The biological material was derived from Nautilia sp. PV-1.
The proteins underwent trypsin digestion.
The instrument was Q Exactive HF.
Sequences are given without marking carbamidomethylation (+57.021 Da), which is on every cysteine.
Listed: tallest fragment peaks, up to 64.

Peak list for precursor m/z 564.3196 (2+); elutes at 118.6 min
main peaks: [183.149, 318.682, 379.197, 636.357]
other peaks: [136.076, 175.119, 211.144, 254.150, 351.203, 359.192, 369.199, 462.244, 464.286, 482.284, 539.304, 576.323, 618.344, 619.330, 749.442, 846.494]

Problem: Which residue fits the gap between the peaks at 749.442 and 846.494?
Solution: The interval measures 97.052 and matches proline (P), residue mass 97.053.

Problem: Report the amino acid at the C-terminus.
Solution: Arginine, i.e. R.

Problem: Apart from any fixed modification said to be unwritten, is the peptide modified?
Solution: Yes. Modification list: cyclisation to pyroglutamate on the N-terminus.

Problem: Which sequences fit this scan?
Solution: [-17.0265]-QGIPIPGIGHR - confident, 99%

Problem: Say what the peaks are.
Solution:
m/z 175.119: y1
m/z 369.199: y3
m/z 482.284: y4
m/z 539.304: y5
m/z 636.357: y6
m/z 318.682: y6 2+
m/z 749.442: y7
m/z 846.494: y8
m/z 379.197: b4
m/z 619.330: y6-NH3
m/z 254.150: a3
m/z 351.203: a4
m/z 183.149: internal IP-CO
m/z 211.144: internal IP
m/z 462.244: internal PGIGH

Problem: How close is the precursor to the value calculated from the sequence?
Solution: Calculated m/z: 564.3196; error: -0.1 ppm.

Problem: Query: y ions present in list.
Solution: y1, y3, y4, y5, y6, y7 and y8.